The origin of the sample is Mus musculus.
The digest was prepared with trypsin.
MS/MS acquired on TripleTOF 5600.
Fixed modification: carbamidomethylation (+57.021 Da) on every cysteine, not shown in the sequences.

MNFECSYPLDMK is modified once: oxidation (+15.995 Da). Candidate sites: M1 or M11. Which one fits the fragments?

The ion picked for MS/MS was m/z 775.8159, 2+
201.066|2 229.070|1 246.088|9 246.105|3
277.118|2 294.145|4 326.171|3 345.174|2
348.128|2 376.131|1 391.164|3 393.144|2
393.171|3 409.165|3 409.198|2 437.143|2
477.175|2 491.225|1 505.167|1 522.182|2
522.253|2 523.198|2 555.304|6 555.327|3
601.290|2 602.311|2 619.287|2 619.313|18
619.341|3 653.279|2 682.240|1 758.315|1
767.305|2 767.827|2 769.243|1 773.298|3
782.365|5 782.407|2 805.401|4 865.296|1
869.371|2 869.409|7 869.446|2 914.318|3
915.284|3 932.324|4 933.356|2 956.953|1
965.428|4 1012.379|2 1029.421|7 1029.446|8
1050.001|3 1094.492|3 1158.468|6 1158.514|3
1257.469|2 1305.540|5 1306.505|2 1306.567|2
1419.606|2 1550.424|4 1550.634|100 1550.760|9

The modification sits at M11, so the peptide is MNFECSYPLDM[Oxidation]K. Compatible with b2 at 246.088, y5 at 619.313 and y8 at 1029.446: M11. Not compatible: M1.

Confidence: 99%
Peak labels: b2 at 246.088, y2-NH3 at 277.118, y2 at 294.145, internal-PLD at 326.171, y3-CH4SO at 345.174, b3-NH3 at 376.131, y3-H2O at 391.164, y3 at 409.165, internal-FEC at 437.143, b4-NH3 at 505.167, y4 at 522.253, y5-H2O at 601.290, y5 at 619.313, y10²⁺ at 653.279, b5 at 682.240, p-NH3²⁺ at 767.305, y6 at 782.365, y7-CH4SO at 805.401, y7 at 869.409, b7-H2O at 914.318, b7-NH3 at 915.284, b7 at 932.324, y8-CH4SO at 965.428, y8 at 1029.446, y9 at 1158.468, b10 at 1257.469, y10 at 1305.540, y11 at 1419.606, p at 1550.634